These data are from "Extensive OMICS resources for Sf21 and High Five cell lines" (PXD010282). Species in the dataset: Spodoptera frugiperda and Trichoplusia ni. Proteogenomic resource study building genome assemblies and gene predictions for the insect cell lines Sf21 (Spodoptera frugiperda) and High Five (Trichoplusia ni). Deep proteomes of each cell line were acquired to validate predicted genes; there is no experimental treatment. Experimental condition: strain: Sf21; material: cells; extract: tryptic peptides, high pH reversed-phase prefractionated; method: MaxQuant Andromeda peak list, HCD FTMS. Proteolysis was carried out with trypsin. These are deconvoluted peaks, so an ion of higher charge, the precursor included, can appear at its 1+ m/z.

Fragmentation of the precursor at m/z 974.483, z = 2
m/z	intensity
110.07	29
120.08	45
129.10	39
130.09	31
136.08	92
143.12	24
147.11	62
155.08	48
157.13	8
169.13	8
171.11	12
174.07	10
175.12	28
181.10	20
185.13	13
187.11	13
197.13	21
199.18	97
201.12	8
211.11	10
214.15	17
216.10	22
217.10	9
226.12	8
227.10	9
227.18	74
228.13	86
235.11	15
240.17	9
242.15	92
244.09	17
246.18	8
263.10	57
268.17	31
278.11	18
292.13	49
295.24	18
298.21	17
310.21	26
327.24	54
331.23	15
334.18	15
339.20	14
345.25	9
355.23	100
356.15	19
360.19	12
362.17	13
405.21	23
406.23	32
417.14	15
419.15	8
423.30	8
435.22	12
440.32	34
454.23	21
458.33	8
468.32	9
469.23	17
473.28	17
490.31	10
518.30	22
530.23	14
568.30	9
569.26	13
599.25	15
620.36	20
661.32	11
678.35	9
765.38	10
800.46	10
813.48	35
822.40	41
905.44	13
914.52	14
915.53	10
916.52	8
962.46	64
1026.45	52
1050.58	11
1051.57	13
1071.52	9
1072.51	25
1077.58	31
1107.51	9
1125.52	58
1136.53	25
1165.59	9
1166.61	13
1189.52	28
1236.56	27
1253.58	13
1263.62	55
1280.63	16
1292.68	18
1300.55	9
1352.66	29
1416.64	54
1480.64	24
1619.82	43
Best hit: LLAGIYQYGM(+15.99)GSW(+31.99)EAIK
Est. probability: 90%
Modifications: oxidation on M10 and dioxidation on W13
Elemental formula: C89H134N20O27S
Theoretical neutral mass: 1946.9448 Da
Share of listed intensity explained: 45%
Bond coverage: 11 of 16
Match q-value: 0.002
Order taken from the database: Y6-Q7, G9-M10, W13-E14, A15-I16
Annotated peaks:
- 147.11: y1
- 331.23: y3
- 678.35: y5
- 765.38: y6
- 822.40: y7
- 1026.45: y9
- 1189.52: y10
- 1480.64: y12
- 227.18: b2
- 298.21: b3
- 355.23: b4
- 468.32: b5
- 129.10: y1-18
- 130.09: y1-17
- 661.32: y5-17
- 905.44: y8-64
- 962.46: y9-64
- 1125.52: y10-64
- 1253.58: y11-64
- 1300.55: y11-17
- 1416.64: y12-64
- 199.18: a2
- 327.24: a4
- 440.32: a5
- 242.15: int. LAG
- 334.18: int. GIY
- 405.21: int. IYQ
- 419.15: int. W(+31.99)EA
- 136.08: Imm-Y